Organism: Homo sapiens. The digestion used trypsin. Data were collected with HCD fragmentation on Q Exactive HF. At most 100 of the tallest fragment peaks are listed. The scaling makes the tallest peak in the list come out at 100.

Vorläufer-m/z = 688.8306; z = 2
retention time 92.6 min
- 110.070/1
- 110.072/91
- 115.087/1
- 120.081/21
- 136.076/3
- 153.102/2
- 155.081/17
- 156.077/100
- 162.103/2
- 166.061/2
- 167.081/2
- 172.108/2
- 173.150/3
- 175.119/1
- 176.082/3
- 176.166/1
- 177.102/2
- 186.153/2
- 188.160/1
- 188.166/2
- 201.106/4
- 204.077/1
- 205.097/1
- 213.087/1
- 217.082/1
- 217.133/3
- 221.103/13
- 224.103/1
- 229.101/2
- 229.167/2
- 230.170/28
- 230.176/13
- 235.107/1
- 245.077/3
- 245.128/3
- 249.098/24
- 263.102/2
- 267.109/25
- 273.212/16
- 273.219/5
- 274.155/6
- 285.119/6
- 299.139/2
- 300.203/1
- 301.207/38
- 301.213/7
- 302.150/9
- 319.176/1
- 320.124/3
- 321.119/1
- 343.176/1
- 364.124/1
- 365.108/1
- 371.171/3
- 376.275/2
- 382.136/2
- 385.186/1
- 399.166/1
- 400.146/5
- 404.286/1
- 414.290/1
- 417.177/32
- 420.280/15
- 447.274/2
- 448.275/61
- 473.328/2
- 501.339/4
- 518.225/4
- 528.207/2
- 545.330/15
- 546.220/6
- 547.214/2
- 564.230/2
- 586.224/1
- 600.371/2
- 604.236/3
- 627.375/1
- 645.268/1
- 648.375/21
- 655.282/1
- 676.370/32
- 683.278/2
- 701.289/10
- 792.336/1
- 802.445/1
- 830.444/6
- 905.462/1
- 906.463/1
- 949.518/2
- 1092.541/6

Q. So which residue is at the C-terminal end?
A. H, histidine.

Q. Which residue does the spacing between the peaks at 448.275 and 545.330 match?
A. A difference of 97.055 is observed; it matches proline (P), residue mass 97.053.

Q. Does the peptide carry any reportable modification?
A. Yes. Modification entry: a TMT 6/10/11-plex tag on the N-terminus.

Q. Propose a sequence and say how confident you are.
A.
- (+229.16)-AFPMPGFDEH [99%]

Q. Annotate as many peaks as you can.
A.
110.072: imm. H
120.081: imm. F
155.081: int(PG)
156.077: y1
177.102: int(GF-CO)
201.106: int(PM-CO)
205.097: int(GF)
217.082: int(DE-CO)
217.133: int(FP-CO)
229.101: int(PM)
230.170: tag ion
235.107: int(FD-CO)
245.077: int(DE)
245.128: int(FP)
263.102: int(FD)
267.109: y2-H2O
273.212: a1
285.119: y2
301.207: b1
302.150: int(PGF)
320.124: int(GFD)
382.136: y3-H2O
400.146: y3
417.177: int(PGFD)
420.280: a2
448.275: b2
545.330: b3
546.220: int(PGFDE)
547.214: y4
586.224: y5-H2O
604.236: y5
645.268: int(PMPGFD)
648.375: a4
676.370: b4
683.278: y6-H2O
701.289: y6
802.445: a6
830.444: b6
1092.541: b8

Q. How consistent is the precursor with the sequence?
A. Theoretical m/z = 688.8290, thus error = +2.4 ppm.